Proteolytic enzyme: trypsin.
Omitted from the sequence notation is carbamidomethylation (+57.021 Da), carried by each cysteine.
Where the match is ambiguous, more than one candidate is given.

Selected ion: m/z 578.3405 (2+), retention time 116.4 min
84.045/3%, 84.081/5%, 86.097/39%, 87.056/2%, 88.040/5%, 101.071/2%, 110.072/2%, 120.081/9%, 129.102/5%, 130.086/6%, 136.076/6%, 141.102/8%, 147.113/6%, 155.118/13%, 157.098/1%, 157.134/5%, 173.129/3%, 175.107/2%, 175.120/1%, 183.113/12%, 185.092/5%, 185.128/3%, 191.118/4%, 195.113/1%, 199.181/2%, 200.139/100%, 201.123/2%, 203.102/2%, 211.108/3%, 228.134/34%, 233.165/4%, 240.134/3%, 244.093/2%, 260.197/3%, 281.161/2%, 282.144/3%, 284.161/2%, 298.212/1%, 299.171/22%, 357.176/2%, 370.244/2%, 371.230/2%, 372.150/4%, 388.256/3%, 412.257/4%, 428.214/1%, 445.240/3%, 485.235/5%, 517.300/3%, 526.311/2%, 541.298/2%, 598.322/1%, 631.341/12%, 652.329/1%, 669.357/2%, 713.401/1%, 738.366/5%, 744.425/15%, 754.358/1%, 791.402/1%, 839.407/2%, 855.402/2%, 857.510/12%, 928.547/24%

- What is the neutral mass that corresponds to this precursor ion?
  M = (m/z − 1.00728) × 2 = 1154.666 Da.

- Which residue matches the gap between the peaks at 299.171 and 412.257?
  The step is 113.086; leucine or isoleucine (L/I) has residue mass 113.084 and matches it.

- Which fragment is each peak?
  147.113 [y1 +K], 260.197 [y2 +I], 388.256 [y3 +Q], 517.300 [y4 +E], 631.341 [y5 +N], 744.425 [y6 +I], 857.510 [y7 +L], 928.547 [y8 +A], 228.134 [b2 +NI], 299.171 [b3 +A], 412.257 [b4 +L], 129.102 [y1-H2O], 130.086 [y1-NH3], 370.244 [y3-H2O], 371.230 [y3-NH3], 211.108 [b2-NH3], 281.161 [b3-H2O], 282.144 [b3-NH3], 87.056 [a1], 200.139 [a2], 157.134 [int. IA-CO], 185.128 [int. IA], 244.093 [int. NE], 298.212 [int. IAL], 357.176 [int. INE], 372.150 [int. NEQ], 485.235 [int. INEQ], 84.045 [imm. E-H2O], 84.081 [imm. K-NH3], 86.097 [imm. L/I], 101.071 [imm. Q]

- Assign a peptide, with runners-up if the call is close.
  NIALINEQIK (99%)

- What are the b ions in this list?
  b2, b3 and b4.

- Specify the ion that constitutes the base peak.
  The signal at m/z 200.139 is annotated a2: the first 2 residues (NI), charge 1+, minus CO.

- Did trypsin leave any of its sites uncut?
  No.

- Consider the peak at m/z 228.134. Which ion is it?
  m/z 228.134, ion b2, the first 2 residues (NI), charge 1+.